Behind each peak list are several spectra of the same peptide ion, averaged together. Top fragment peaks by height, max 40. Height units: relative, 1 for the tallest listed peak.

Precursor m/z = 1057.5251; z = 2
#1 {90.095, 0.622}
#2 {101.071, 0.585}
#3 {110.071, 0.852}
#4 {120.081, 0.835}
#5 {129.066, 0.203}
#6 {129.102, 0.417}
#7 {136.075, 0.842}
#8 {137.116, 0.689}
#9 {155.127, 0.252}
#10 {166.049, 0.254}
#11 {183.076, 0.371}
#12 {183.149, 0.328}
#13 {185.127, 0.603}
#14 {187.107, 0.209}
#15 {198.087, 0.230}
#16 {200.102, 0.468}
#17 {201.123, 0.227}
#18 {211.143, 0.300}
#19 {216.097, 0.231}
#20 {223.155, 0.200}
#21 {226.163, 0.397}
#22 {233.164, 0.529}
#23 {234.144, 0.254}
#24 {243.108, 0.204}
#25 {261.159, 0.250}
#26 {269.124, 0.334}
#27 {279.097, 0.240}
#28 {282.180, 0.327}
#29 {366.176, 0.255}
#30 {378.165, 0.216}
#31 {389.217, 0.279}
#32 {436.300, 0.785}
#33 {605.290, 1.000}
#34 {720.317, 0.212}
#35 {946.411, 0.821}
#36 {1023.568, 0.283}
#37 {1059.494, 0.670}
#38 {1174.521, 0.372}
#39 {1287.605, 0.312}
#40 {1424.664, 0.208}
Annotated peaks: {"y1": 185.127, "y4": 605.290, "y5": 720.317, "y7": 946.411, "y8": 1059.494, "y9": 1174.521, "y10": 1287.605, "y11": 1424.664, "b2": 261.159, "b3": 389.217, "a2": 233.164, "internal-IP-CO": 183.149, "internal-QS-H2O": 198.087, "internal-IP": 211.143, "internal-QS": 216.097, "internal-DY": 279.097, "internal-HLD": 366.176, "imm(Q)": 101.071, "imm(H)": 110.071, "imm(F)": 120.081, "imm(Y)": 136.075}
Call: FIQSTLHLDIPEDYQER(+10.01)
Confidence: 99%
Also possible: none
Chemical formula: C88[13C]6H142N20[15N]4O31
Monoisotopic mass: 2113.0356 Da
From protein: Methionine import ATP-binding protein MetN (metN, P30750)
Location: 240-256
Protein's organism: Escherichia coli

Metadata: Species of origin: Escherichia coli. Fragmented by HCD.